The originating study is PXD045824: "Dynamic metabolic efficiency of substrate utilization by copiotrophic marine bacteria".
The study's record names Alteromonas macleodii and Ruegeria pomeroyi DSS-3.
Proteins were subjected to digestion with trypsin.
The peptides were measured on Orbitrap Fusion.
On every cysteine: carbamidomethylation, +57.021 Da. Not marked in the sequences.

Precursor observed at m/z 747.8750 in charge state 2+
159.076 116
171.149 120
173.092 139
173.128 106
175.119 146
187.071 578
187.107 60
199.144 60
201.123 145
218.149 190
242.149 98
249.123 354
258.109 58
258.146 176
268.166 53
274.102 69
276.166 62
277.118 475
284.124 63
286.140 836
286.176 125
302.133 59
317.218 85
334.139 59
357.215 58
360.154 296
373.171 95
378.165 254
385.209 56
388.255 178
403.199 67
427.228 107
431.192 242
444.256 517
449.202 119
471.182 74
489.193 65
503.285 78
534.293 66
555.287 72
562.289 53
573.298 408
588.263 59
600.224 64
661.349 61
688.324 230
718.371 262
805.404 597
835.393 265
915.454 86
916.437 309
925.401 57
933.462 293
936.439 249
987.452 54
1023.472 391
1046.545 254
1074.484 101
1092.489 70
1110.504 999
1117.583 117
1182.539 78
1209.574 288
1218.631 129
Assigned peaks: y2-17 = 201.12; y2 = 218.15; internal-AVA = 242.15; a2 = 249.12; internal-ADA = 258.11; internal-TAL-18 = 268.17; internal-SAD = 274.10; b2 = 277.12; internal-ETA-18 = 284.12; internal-TAL = 286.18; internal-ETA = 302.13; y3 = 317.22; b3-18 = 360.15; b3 = 378.17; y4 = 388.26; b4-18 = 431.19; b4 = 449.20; y5 = 503.29; a5 = 534.29; b5 = 562.29; y7 = 661.35; y8 = 718.37; y9 = 805.40; y10-18 = 915.45; y10-17 = 916.44; y10 = 933.46; y11 = 1046.55; y12 = 1117.58; y13 = 1218.63
Top candidate: FETALQSGSADAVAK
Chance of being right: 0.99
Modifications: none; Theoretical neutral mass: 1493.7362 Da; Mass error: -0.5 ppm; Share of listed intensity explained: 43%; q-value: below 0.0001; Protein: Antifreeze glycopeptide polyprotein (SPO1633, Q5LSY1); Residues: 324-338; Neutral mass: 1493.735 Da; Order taken from the database: F1-E2, S9-A10, A14-K15
Another precursor seems to contribute: GEVVSSTFDEPATR, 2+, precursor 747.85. Ions: y1 = 175.12; b2 = 187.07; y2 = 276.17; b3 = 286.14; b4 = 385.21; y4 = 444.26; y5 = 573.30; y6 = 688.32; y7 = 835.39; y8 = 936.44; y9 = 1023.47; y10 = 1110.50; y11 = 1209.57